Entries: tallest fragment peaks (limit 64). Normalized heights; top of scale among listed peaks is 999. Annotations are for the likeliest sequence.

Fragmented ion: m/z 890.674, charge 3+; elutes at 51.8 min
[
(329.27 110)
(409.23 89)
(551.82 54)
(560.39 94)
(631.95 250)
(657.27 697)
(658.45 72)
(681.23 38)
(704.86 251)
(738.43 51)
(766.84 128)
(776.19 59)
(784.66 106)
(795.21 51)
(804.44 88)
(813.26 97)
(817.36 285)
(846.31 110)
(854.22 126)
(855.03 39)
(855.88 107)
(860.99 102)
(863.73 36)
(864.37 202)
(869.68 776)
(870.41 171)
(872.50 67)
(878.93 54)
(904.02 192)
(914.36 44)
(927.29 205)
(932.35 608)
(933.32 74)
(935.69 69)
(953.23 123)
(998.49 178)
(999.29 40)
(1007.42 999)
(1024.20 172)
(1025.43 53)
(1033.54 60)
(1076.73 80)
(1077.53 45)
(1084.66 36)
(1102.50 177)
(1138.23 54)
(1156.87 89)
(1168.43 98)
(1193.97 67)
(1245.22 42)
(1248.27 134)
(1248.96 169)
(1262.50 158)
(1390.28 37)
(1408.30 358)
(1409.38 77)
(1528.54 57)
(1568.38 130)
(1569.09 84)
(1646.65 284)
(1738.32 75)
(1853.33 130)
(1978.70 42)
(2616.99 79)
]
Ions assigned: 560.39 [y4+], 657.27 [y5+ +P], 329.27 [y5++], 817.36 [y6+ +C[+57.0215]], 409.23 [y6++], 932.35 [y7+ +D], 1102.50 [y9+ +GI], 551.82 [y9++], 1262.50 [y10+ +C[+57.0215]], 631.95 [y10++], 681.23 [y11++ +V], 738.43 [y12++ +N], 766.84 [y13++ +G], 795.21 [y14++ +G], 1646.65 [y15+ +G], 904.02 [y16++ +C[+57.0215]], 953.23 [y17++ +V], 1033.54 [y18++ +C[+57.0215]], 1076.73 [y19++ +S], 1156.87 [y20++ +C[+57.0215]], 864.37 [b8+], 1138.23 [b11+ +C[+57.0215]GG], 1408.30 [b14+ +GNV], 704.86 [b14++], 1568.38 [b15+ +C[+57.0215]], 784.66 [b15++], 813.26 [b16++ +G], 869.68 [b17++ +I], 927.29 [b18++ +D], 1007.42 [b19++ +C[+57.0215]], 1168.43 [b22++ +PPQ], 1248.27 [b23++ +C[+57.0215]], 914.36 [y7-H2O+], 846.31 [b8-H2O+], 804.44 [b16-H2O++], 860.99 [b17-H2O++], 998.49 [b19-H2O++], 658.45 [y5+ 13C], 933.32 [y7+ 13C], 1409.38 [b14+ 13C]
Rank 1: N[+0.9840]GGQC[+57.0215]SC[+57.0215]VC[+57.0215]GGGNVC[+57.0215]GIDC[+57.0215]PPQC[+57.0215]R
Probability correct: 95%
Modifications: deamidation on N1, carbamidomethylation on C5, carbamidomethylation on C7, carbamidomethylation on C9, carbamidomethylation on C15, carbamidomethylation on C19 and carbamidomethylation on C23; Formula: C99H160N36O39S6; Monoisotopic mass: 2668.9968 Da; Protein match: Spider silk-constituting element SpiCE-NMa2A5 (SpiCE-NMa2A5, A0A8X6USZ9); Protein positions: 70-93; Organism: Nephila pilipes

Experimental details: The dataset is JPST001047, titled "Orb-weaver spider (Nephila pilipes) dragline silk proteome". In terms of species, the sample is from Nephila pilipes. Sample conditions: material: dragline silk. For digestion, trypsin was used. The instrument in this experiment was LTQ Orbitrap. Fragments were measured at unit resolution, so match them within 0.5 m/z.